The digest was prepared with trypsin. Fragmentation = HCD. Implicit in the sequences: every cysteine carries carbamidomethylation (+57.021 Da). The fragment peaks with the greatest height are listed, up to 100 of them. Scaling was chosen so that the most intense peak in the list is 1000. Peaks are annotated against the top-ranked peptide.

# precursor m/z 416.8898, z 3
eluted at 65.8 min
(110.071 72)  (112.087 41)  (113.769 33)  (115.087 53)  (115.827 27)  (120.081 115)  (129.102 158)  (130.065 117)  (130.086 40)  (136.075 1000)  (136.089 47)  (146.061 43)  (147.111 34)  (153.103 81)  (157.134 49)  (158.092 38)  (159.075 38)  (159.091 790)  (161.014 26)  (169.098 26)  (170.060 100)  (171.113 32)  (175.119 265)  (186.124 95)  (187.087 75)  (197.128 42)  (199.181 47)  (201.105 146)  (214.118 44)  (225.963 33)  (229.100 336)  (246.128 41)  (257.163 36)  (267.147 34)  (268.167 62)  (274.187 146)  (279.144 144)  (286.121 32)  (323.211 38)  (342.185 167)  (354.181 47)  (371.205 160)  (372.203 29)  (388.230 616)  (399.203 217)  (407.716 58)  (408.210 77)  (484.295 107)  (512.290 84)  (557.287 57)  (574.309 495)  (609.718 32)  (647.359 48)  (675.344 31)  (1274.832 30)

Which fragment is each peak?
y(1) (175.119), y(2) (274.187), y(3) (388.230), y(4) (574.309), b(2) (229.100), b(3) (342.185), b(5) (512.290), y(1)-NH3 (158.092), y(2)-NH3 (257.163), y(3)-NH3 (371.205), y(4)-NH3 (557.287), y(4)-NH3++ (279.144), a(2) (201.105), a(5) (484.295), internal LG (171.113), internal NV-CO (186.124), internal NV (214.118), imm(R-NH3) (112.087), imm(Y) (136.075), imm(W) (159.091)

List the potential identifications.
PMILGYWNVR (firm)

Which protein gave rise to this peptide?
Glutathione S-transferase Mu 1 (Gstm1, P10649, Mus musculus), residues 2 to 11.